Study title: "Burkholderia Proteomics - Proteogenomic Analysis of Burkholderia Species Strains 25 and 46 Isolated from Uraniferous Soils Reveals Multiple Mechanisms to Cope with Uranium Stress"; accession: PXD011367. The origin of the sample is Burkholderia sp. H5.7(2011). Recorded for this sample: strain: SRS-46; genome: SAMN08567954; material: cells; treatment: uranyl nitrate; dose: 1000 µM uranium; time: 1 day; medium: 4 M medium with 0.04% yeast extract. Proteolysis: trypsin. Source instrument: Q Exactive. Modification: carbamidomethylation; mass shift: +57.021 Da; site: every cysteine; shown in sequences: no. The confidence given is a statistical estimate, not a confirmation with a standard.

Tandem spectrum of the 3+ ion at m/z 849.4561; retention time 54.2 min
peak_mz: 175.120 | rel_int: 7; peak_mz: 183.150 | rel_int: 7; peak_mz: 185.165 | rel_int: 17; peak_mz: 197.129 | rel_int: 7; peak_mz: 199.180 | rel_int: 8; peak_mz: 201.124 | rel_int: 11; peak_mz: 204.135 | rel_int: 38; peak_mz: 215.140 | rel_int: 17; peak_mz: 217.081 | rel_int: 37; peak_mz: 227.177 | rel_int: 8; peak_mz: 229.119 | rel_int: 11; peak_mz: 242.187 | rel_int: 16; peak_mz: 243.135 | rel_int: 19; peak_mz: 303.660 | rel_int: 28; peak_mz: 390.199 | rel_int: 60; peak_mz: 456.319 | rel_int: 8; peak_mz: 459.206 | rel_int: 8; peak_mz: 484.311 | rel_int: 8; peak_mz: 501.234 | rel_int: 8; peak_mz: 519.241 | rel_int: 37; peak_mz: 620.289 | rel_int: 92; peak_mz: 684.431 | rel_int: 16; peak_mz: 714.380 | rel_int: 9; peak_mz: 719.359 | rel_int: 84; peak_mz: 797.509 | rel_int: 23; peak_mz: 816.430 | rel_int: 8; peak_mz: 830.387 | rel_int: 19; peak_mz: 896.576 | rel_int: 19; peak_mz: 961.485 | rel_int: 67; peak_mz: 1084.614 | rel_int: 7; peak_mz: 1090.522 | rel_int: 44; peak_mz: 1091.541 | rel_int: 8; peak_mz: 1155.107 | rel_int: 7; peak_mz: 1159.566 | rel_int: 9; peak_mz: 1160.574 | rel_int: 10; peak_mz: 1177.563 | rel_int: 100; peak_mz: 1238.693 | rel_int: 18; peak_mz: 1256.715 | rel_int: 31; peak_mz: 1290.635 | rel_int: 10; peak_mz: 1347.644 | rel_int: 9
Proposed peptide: LKTLIDLVSESGISELEVTEGEGK [high, 99%]
Modified residues: none
Chemical formula: C110H188N26O42
Theoretical neutral mass: 2545.3374 Da
Error: +3.5 ppm
Intensity explained: 88%
Cleavages seen: 14 of 23
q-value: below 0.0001
Observed mass: 2545.346 Da
Order taken from the database: L1-K2, T3-L4, I5-D6, S9-G12, L16-E17, G21-E22, G23-K24
Assignments: 1177.563 -> y11 | 620.289 -> y6 | 719.359 -> y7 | 961.485 -> y9 | 390.199 -> y4 | 1090.522 -> y10 | 204.135 -> y2 | 217.081 -> SE internal | 519.241 -> y5 | 1256.715 -> b12 | 797.509 -> b7 | 896.576 -> b8 | 243.135 -> EL internal | 830.387 -> y8-H2O | 1238.693 -> b12-H2O | 215.140 -> TL internal | 684.431 -> b6 | 242.187 -> b2 | 229.119 -> ID internal | 201.124 -> IS internal | 1290.635 -> y12 | 1160.574 -> y11-H2O iso1 | 1159.566 -> y11-H2O | 199.180 -> LI-CO internal | 456.319 -> b4 | 459.206 -> SELE internal | 501.234 -> y5-H2O | 227.177 -> LI internal | 197.129 -> TL-H2O internal